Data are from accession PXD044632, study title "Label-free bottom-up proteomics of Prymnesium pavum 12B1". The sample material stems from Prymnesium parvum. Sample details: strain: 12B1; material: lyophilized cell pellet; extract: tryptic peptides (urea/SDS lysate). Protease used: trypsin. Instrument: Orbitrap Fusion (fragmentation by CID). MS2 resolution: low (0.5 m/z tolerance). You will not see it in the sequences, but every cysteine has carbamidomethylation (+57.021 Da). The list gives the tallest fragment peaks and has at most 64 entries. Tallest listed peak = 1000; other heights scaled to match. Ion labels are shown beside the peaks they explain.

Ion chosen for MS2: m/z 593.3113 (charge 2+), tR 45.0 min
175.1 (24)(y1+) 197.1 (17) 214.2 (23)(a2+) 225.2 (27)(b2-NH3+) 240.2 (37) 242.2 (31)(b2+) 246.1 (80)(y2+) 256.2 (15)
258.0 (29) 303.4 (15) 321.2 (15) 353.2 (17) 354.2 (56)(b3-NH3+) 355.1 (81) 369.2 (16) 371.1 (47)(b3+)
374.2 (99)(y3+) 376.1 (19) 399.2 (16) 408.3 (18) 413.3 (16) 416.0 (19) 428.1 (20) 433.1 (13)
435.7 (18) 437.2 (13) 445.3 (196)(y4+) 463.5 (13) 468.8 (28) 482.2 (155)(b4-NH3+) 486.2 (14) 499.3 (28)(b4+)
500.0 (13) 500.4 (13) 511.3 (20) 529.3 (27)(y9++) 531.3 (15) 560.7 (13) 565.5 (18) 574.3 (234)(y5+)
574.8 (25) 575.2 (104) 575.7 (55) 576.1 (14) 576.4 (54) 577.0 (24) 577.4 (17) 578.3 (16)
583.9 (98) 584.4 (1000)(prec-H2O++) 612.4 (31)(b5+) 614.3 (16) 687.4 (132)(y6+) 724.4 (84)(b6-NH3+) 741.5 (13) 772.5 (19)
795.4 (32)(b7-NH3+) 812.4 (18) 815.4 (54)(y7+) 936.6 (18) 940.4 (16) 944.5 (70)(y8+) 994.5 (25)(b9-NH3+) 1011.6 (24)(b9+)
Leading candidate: QLEQLEAQAR [99%]
Modifications: none
Cleavages seen: 9 of 9
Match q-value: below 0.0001
Species: Prymnesium parvum